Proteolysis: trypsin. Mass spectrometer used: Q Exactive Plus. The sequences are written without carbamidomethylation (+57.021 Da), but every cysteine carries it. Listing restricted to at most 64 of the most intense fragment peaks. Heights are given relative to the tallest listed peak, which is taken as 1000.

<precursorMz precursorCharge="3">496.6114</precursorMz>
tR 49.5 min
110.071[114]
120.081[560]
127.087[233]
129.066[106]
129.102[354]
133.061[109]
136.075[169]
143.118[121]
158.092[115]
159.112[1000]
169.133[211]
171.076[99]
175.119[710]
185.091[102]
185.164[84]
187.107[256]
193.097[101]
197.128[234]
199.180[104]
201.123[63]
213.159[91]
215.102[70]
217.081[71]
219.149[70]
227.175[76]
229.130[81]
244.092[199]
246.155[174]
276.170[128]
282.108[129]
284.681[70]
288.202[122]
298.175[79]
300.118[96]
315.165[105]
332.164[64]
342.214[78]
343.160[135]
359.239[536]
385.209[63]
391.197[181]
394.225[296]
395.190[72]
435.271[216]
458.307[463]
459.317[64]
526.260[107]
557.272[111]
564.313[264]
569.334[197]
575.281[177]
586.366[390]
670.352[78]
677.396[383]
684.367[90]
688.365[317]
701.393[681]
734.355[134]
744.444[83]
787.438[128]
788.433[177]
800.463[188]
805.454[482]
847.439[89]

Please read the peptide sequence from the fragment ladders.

Precursor m/z = 496.6114, charge = 3+, neutral mass = 1486.812 Da.

From a start of water plus a proton (19.018), the y ions read from the C-terminal end:
y1 175.119: +156.101 = R
y2 246.155: +71.036 = A
y3 359.239: +113.084 = L/I
y4 458.307: +99.068 = V
y5 586.366: +128.059 = Q
y6 701.393: +115.027 = D
y7 800.463: +99.070 = V
Beyond the last y ion, up to the whole peptide (MH+): 687.36 = an open gap

b series, N-terminal residue first, counted from a proton (1.007):
b2 276.170: +275.163 = a gap that may be F + K (this step gives no order)
b3 391.197: +115.027 = D
b5 575.281: +184.084 = a gap that may be P + S (this step gives no order)
b6 688.365: +113.084 = L/I
b7 787.438: +99.073 = V

These steps get as far as [gap 275.163]D[gap 184.084]LVDQVLAR, leaving the gaps open. L stands for leucine or isoleucine, which have the same mass.

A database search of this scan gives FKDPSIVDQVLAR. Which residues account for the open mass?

275.163 Da is FK, whose residues add up to 275.163.
184.084 Da is PS, whose residues add up to 184.085.
Total: 1486.814 Da calculated, 1486.812 Da from the precursor.

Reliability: confident
Fragment ions:
175.119	y_1
246.155	y_2
359.239	y_3
458.307	y_4
586.366	y_5
701.393	y_6
800.463	y_7
276.170	b_2
391.197	b_3
575.281	b_5
688.365	b_6
787.438	b_7
158.092	y_1-NH3
229.130	y_2-NH3
342.214	y_3-NH3
569.334	y_5-NH3
684.367	y_6-NH3
557.272	b_5-H2O
670.352	b_6-H2O
185.091	internal PS
185.164	internal IV-CO
187.107	internal VD-CO
201.123	internal SI
213.159	internal IV
215.102	internal VD
244.092	internal DQ
282.108	internal DPS-H2O
298.175	internal PSI
300.118	internal DPS
343.160	internal VDQ
120.081	immonium F